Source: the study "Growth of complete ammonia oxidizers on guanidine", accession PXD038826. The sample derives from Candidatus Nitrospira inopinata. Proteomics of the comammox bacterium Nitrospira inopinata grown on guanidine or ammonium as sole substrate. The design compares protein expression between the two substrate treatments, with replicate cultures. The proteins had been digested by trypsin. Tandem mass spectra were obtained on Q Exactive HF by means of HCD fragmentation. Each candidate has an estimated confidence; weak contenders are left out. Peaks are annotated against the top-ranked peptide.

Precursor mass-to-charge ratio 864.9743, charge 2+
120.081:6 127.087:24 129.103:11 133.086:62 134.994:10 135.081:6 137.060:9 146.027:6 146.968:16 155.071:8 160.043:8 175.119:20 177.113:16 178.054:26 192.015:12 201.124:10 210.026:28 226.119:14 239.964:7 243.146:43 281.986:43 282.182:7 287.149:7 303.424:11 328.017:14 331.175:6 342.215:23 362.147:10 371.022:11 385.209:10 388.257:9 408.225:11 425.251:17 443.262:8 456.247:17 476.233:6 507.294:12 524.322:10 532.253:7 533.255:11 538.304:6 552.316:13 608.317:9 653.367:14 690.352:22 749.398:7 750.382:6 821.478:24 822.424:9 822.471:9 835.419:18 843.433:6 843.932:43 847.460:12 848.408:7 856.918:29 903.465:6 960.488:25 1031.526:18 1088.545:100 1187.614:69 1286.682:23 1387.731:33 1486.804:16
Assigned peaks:
y1	175.119
y7	690.352
y9	903.465
y10	960.488
y11	1031.526
y12	1088.545
y13	1187.614
y14	1286.682
y15	1387.731
y16	1486.804
b2	243.146
b3	342.215
b4	443.262
b2-NH3	226.119
b4-H2O	425.251
b5-H2O	524.322
int VT	201.124
Best candidate: AK(carb)VTVVGAGNVGGTTAQR (70%) / (carb)-AKVTVVGAGNVGGTTAQR (20%)
These differ only in where the modification sits.
Protein match: Malate dehydrogenase (mdh, A0A0S4KND2)
Protein positions: 32-49
Protein's organism: Candidatus Nitrospira
Neutral mass: 1727.934 Da